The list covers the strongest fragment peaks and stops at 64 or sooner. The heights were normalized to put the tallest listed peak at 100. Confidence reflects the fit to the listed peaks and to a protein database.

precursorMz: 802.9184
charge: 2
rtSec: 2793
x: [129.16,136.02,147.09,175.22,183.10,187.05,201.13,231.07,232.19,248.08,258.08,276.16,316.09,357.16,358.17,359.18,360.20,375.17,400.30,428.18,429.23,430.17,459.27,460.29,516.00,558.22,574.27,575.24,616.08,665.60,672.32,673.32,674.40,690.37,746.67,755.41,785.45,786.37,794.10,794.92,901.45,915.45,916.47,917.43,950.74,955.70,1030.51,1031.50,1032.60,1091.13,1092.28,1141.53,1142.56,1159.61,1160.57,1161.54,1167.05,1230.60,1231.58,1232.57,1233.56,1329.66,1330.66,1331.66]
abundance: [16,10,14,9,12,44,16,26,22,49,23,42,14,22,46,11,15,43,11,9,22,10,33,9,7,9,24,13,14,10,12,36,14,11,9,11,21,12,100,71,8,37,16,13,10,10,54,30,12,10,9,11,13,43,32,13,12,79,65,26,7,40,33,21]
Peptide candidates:
  QFVAEDLEVDVKGR, high, 99%
Modified residues: none
Formula: C70H113N19O24
Monoisotopic mass: 1603.8206 Da
Precursor error: +1.0 ppm
Intensity explained: 71%
Precursor neutral mass: 1603.822 Da
Order not fixed by the main ion series: Q1-F2, L7-E8, K12-G13
Ion assignments:
- 175.22: y1+
- 248.08: a2+
- 258.08: b2-H2O+
- 276.16: b2+
- 357.16: b3-H2O+
- 358.17: b3-NH3+
- 359.18: b3-NH3+ 13C
- 360.20: y3+
- 375.17: b3+
- 428.18: b4-H2O+
- 429.23: b4-NH3+
- 459.27: y4+
- 460.29: y4+ 13C
- 516.00: y9++
- 558.22: b5-NH3+
- 574.27: y5+
- 575.24: b5+
- 616.08: y11++
- 665.60: y12++
- 672.32: b6-H2O+
- 673.32: y6+
- 674.40: y6+ 13C
- 690.37: b6+
- 785.45: b7-H2O+ or y7-NH3+
- 794.10: prec-H2O++
- 915.45: y8+
- 916.47: y8+ 13C
- 1030.51: y9+
- 1031.50: b9+
- 1032.60: b9+ 13C
- 1141.53: y10-H2O+
- 1142.56: y10-NH3+
- 1159.61: y10+
- 1160.57: y10+ 13C
- 1230.60: y11+
- 1231.58: y11+ 13C
- 1329.66: y12+
- 1330.66: y12+ 13C

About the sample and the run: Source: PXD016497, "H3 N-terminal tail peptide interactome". Derived from Xenopus laevis. The sample: material: egg extract; extract: biotinylated H3.3 N-terminal tail peptide pull-down, streptavidin beads. The proteins underwent trypsin digestion. The instrument in this experiment was Orbitrap Fusion; ions were fragmented by HCD. Fragment m/z values are accurate only to about 0.5.